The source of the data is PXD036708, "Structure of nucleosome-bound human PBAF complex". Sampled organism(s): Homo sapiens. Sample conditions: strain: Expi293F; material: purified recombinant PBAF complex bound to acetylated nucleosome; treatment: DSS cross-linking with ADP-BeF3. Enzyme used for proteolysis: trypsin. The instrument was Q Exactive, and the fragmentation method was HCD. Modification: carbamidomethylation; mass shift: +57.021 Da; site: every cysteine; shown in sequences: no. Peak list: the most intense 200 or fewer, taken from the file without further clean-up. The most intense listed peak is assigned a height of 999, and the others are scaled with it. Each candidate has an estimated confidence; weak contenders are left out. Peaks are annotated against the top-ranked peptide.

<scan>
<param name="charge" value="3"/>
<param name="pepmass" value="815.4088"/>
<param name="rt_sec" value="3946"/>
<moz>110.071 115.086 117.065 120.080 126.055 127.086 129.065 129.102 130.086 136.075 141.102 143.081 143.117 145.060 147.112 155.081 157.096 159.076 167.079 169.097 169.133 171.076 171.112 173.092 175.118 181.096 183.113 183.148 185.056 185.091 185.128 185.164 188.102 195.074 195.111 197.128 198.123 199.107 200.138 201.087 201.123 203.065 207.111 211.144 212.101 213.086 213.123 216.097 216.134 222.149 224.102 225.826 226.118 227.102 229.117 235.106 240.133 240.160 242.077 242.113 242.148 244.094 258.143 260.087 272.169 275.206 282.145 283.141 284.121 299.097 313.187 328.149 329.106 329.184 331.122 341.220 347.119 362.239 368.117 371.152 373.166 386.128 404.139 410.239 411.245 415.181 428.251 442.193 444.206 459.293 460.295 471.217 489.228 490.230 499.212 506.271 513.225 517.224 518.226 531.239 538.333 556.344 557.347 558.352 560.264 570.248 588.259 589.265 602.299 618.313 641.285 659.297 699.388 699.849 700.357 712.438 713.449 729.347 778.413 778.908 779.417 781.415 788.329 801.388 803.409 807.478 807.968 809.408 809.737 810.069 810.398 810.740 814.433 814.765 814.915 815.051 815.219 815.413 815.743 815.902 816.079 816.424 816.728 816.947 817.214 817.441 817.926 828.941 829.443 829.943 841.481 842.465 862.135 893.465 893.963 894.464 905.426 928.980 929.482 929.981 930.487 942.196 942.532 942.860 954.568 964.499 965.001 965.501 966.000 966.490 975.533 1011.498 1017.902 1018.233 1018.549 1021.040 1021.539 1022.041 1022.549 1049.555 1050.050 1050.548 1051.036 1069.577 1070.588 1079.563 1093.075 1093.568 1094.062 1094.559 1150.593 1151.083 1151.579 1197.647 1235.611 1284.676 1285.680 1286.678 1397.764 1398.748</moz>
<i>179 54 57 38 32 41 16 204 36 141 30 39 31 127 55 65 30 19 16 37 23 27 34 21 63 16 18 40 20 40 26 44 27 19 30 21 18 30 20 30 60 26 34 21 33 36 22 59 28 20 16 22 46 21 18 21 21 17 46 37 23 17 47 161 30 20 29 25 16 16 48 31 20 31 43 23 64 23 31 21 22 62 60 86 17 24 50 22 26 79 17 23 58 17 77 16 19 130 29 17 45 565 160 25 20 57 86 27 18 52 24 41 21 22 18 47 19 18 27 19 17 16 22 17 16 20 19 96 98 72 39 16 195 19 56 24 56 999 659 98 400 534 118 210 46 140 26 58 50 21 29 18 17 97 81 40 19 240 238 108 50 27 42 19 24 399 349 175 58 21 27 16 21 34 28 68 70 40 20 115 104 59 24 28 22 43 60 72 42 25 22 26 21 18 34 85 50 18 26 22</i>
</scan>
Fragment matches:
| m/z | ion |
|---|---|
| 147.112 | y1 +K |
| 275.206 | y2 +K |
| 362.239 | y3 +S |
| 459.293 | y4 +P |
| 556.344 | y5 +P |
| 712.438 | y7 +GV |
| 841.481 | y8 +E |
| 954.568 | y9 +L |
| 1069.577 | y10 +D |
| 1197.647 | y11 +Q |
| 1284.676 | y12 +S |
| 1397.764 | y13 +I |
| 699.388 | y13++ |
| 778.413 | y15++ +SA |
| 828.941 | y16++ +T |
| 893.465 | y17++ +E |
| 928.980 | y18++ +A |
| 964.499 | y19++ +A |
| 1021.040 | y20++ +L |
| 1049.555 | y21++ +G |
| 1093.075 | y22++ +S |
| 1150.593 | y23++ +D |
| 145.060 | b2 +SG |
| 260.087 | b3 +D |
| 347.119 | b4 +S |
| 404.139 | b5 +G |
| 517.224 | b6 +L |
| 588.259 | b7 +A |
| 659.297 | b8 +A |
| 129.102 | y1-H2O |
| 130.086 | y1-NH3 |
| 538.333 | y5-H2O |
| 242.077 | b3-H2O |
| 329.106 | b4-H2O |
| 386.128 | b5-H2O |
| 499.212 | b6-H2O |
| 570.248 | b7-H2O |
| 641.285 | b8-H2O |
| 117.065 | a2 |
| 489.228 | a6 |
| 560.264 | a7 |
| 809.408 | precursor-H2O+++ |
| 815.413 | precursor+++ |
| 115.086 | int AA-CO |
| 143.081 | int AA |
| 143.117 | int GL-CO |
| 157.096 | int GV |
| 159.076 | int SA |
| 169.133 | int VP-CO |
| 171.112 | int GL |
| 173.092 | int AE-CO |
| 183.113 | int IS-H2O |
| 185.056 | int DS-H2O |
| 185.091 | int PS |
| 185.128 | int LA |
| 188.102 | int SQ-CO |
| 195.111 | int PP |
| 197.128 | int VP |
| 198.123 | int SK-H2O |
| 201.087 | int AE |
| 201.123 | int IS |
| 203.065 | int DS |
| 216.097 | int SQ |
| 216.134 | int SK |
| 229.117 | int DL |
| 240.133 | int SGL-H2O |
| 242.148 | int GLA |
| 244.094 | int QD |
| 258.143 | int SGL |
| 282.145 | int PPS |
| 313.187 | int PSK |
| 329.184 | int ISQ |
| 331.122 | int SQD |
| 410.239 | int PPSK |
| 415.181 | int DLEG |
| 444.206 | int ISQD |
| 411.245 | int PPSK 13C |
| 460.295 | y4 13C |
| 490.230 | a6 13C |
| 518.226 | b6 13C |
| 557.347 | y5 13C |
| 558.352 | y5 13C2 |
| 589.265 | b7 13C |
| 778.908 | y15++ 13C |
| 809.737 | precursor-H2O+++ 13C |
| 810.069 | precursor-H2O+++ 13C2 |
| 810.398 | precursor-H2O+++ 13C3 |
| 815.743 | precursor+++ 13C |
| 816.079 | precursor+++ 13C2 |
| 829.443 | y16++ 13C |
| 829.943 | y16++ 13C2 |
| 893.963 | y17++ 13C |
| 894.464 | y17++ 13C2 |
| 929.482 | y18++ 13C |
| 929.981 | y18++ 13C2 |
| 930.487 | y18++ 13C3 |
| 965.001 | y19++ 13C |
| 965.501 | y19++ 13C2 |
| 966.000 | y19++ 13C3 |
| 1021.539 | y20++ 13C |
| 1022.041 | y20++ 13C2 |
| 1022.549 | y20++ 13C3 |
| 1050.050 | y21++ 13C |
| 1050.548 | y21++ 13C2 |
| 1070.588 | y10 13C |
| 1093.568 | y22++ 13C |
| 1094.062 | y22++ 13C2 |
| 1094.559 | y22++ 13C3 |
| 1285.680 | y12 13C |
| 1286.678 | y12 13C2 |
Interpretation: SGDSGLAAETSAISQDLEGVPPSKK
Confidence in the match: 0.99
Runners-up: -
Modifications: none
Precursor mass error: -1.3 ppm
From protein: B-cell CLL/lymphoma 7 protein family member A (BCL7A, Q4VC05)
Protein positions: 173-197
Organism: Homo sapiens
Measured neutral mass: 2443.205 Da